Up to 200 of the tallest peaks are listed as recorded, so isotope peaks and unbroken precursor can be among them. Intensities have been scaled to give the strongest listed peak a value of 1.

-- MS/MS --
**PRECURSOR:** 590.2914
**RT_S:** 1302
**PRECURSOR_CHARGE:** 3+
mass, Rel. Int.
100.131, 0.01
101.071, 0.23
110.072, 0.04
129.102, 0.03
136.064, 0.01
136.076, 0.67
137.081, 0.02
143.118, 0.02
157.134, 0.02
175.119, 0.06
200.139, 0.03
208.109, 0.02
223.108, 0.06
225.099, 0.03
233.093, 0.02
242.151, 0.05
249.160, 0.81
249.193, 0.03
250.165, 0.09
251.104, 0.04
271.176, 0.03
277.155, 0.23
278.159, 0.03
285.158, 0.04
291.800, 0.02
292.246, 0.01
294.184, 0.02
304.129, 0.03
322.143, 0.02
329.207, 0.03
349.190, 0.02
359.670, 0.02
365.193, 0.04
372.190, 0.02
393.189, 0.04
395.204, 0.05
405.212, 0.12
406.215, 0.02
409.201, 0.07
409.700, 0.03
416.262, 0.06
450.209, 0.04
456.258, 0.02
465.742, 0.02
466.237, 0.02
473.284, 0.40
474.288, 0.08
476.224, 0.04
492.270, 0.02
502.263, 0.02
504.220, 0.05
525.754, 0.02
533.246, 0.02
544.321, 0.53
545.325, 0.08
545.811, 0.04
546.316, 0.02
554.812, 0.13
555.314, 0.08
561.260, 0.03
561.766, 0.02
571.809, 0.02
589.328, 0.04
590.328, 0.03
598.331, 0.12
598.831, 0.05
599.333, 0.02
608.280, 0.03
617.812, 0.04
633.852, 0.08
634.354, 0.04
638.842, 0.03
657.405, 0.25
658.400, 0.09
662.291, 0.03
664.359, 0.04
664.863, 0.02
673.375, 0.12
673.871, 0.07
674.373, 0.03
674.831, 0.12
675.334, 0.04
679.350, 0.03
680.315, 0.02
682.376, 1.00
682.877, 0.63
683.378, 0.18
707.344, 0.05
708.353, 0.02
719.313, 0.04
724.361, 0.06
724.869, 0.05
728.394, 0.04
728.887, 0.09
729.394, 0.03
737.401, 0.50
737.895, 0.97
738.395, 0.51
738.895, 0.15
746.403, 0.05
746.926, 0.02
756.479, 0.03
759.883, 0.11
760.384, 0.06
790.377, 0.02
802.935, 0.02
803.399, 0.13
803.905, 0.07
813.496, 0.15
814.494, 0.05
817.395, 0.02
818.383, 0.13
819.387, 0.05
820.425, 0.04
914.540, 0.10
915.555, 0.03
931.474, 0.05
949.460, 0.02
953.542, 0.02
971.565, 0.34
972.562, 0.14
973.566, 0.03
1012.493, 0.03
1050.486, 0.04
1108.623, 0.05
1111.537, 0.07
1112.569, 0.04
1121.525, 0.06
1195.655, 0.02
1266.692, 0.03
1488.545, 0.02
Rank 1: YSAVNIATGEREEMAK 99%
Mods: none; Formula: C74H121N21O27S; Calculated mass: 1767.8461 Da; Explained intensity: 15%; Bonds covered: 9 of 15; From protein: Tetratricopeptide TPR_1 repeat-containing protein (Celly_2415, F0RHG6); Taxon: Cellulophaga lytica; Stretches of unproven order: G9-E13, M14-K16
Labelled peaks:
- 129.102: y1-H2O
- 136.076: immonium Y
- 137.081: immonium Y 13C
- 200.139: y2-H2O
- 223.108: a2
- 233.093: b2-H2O
- 251.104: b2
- 304.129: b3-H2O
- 322.143: b3
- 349.190: y3
- 525.754: y9++
- 561.260: y10++
- 561.766: y10++ 13C
- 617.812: y11++
- 674.831: y12++
- 675.334: y12++ 13C
- 724.361: y13++
- 724.869: y13++ 13C
- 759.883: y14++
- 760.384: y14++ 13C
- 803.399: y15++
- 803.905: y15++ 13C
- 820.425: b8
- 949.460: y8
- 1050.486: y9
- 1121.525: y10

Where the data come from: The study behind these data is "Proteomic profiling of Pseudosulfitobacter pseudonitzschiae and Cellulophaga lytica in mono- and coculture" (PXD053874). Organisms in this study: Cellulophaga lytica and Pseudosulfitobacter pseudonitzschiae. Conditions of this sample: material: cells from agar colonies; medium: RMAR agar (1.2% agar). The digestion used trypsin. Instrument: Orbitrap Exploris 480; fragmentation: HCD.